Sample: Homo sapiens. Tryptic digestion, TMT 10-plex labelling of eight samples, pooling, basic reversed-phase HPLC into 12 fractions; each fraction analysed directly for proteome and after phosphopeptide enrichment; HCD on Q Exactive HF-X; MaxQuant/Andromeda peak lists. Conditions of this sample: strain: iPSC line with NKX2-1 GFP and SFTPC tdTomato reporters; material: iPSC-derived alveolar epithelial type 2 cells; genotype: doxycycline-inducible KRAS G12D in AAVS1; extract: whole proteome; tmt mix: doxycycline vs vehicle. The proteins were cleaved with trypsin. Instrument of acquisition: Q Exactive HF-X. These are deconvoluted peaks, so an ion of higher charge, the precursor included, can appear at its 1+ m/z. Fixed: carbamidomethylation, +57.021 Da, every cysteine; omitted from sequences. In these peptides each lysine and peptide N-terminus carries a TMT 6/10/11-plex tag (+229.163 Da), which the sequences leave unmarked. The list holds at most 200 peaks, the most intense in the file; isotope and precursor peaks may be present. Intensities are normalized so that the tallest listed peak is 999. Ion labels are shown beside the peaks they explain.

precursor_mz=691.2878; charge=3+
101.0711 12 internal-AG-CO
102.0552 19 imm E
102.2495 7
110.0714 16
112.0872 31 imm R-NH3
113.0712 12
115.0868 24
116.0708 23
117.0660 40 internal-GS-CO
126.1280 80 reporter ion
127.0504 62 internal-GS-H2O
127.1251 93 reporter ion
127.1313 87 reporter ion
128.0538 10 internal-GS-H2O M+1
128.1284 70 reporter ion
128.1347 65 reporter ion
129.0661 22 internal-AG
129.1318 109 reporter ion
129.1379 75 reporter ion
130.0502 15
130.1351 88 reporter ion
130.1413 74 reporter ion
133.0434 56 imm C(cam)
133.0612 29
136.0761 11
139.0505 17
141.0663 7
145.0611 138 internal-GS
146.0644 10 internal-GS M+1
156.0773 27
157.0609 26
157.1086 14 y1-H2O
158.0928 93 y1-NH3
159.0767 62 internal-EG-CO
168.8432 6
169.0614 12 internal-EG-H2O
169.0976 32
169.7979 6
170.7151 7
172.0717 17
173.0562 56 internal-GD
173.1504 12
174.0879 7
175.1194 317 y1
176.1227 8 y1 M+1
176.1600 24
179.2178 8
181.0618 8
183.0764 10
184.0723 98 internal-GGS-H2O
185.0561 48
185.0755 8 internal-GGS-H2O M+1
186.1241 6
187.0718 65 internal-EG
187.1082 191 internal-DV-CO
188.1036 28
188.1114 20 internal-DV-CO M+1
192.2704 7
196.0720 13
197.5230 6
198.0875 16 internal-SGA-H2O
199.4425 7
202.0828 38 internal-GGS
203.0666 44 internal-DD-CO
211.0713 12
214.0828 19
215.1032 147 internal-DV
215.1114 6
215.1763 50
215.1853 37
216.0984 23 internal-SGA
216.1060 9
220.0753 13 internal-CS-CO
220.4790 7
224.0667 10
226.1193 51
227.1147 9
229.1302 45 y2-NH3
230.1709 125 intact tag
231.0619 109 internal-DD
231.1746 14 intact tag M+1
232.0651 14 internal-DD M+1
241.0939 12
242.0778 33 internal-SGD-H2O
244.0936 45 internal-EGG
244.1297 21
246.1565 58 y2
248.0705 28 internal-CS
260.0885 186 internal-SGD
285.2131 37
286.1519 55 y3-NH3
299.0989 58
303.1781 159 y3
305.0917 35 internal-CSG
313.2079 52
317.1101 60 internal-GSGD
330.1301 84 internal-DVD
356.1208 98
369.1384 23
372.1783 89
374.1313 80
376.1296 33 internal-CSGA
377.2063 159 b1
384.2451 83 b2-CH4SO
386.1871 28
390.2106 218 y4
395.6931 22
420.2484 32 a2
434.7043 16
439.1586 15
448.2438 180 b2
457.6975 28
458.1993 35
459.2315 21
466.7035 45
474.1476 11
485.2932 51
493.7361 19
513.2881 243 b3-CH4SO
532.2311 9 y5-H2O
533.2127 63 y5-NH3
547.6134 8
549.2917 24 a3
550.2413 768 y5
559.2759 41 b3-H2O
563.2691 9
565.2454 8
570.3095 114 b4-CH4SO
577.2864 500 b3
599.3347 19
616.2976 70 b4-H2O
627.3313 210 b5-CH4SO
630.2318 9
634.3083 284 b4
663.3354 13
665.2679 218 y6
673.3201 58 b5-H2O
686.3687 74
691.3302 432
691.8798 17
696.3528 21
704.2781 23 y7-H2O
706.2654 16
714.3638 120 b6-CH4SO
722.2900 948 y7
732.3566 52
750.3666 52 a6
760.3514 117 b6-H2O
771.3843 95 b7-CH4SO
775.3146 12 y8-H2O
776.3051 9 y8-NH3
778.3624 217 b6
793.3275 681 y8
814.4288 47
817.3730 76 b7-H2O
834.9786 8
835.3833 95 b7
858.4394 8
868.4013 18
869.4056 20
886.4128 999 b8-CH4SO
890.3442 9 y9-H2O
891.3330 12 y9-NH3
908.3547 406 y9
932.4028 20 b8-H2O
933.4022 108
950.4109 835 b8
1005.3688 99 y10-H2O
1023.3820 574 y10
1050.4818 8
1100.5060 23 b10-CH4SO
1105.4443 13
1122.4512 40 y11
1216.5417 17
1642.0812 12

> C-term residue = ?
R, arginine.

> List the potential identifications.
M(ox)AEGGSGDVDDAGDCSGAR
Match confidence: near certain

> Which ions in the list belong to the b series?
b1, b2, b3, b4, b6, b7 and b8.

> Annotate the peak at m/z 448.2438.
The peak at m/z 448.2438 is b2: the first 2 residues (MA), charge 1+.